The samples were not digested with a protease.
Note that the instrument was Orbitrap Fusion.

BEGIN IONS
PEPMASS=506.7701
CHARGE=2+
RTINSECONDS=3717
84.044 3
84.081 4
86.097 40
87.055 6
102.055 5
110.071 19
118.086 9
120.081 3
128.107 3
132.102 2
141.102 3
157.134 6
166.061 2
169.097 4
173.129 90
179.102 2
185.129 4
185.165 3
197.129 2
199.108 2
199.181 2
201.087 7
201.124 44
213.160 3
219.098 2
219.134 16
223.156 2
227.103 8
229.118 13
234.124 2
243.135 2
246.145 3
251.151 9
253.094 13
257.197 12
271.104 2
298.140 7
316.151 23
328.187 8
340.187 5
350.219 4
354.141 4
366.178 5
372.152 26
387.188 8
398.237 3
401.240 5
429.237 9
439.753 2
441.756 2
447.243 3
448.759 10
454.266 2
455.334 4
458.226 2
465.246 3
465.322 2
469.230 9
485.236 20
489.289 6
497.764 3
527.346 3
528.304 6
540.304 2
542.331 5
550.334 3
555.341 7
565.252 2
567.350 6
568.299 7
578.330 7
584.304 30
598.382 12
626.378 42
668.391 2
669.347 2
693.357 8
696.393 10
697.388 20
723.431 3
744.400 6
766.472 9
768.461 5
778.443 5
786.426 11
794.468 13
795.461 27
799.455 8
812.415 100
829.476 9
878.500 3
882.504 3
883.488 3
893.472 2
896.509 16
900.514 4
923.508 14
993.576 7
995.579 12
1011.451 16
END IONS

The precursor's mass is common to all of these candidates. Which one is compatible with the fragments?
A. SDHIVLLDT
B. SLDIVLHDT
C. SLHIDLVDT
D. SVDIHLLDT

SLDIVLHDT, option B. The number of matched b and y ions is 3 for A, 12 for B, 6 for C and 3 for D.

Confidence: confident
Annotation:
372.152 y3
485.236 y4
584.304 y5
697.388 y6
812.415 y7
201.124 b2
316.151 b3
429.237 b4
528.304 b5
778.443 b7
893.472 b8
447.243 b8(2+)
102.055 y1-18
354.141 y3-18
298.140 b3-18
173.129 a2
401.240 a4
497.764 precursor-18(2+)
185.165 int(IV-28)
213.160 int(IV)
223.156 int(LH-28)
229.118 int(LD)
251.151 int(LH)
253.094 int(HD)
328.187 int(DIV)
350.219 int(VLH)
366.178 int(LHD)
465.246 int(VLHD)
86.097 Imm-L/I
110.071 Imm-H
Probably mixed in: RVLWAPAEA, 2+, precursor 506.78. Ions: y2 219.098, y4 387.188, y5 458.226, b4 555.341, b5 626.378, b6 723.431, b7 794.468, b8 923.508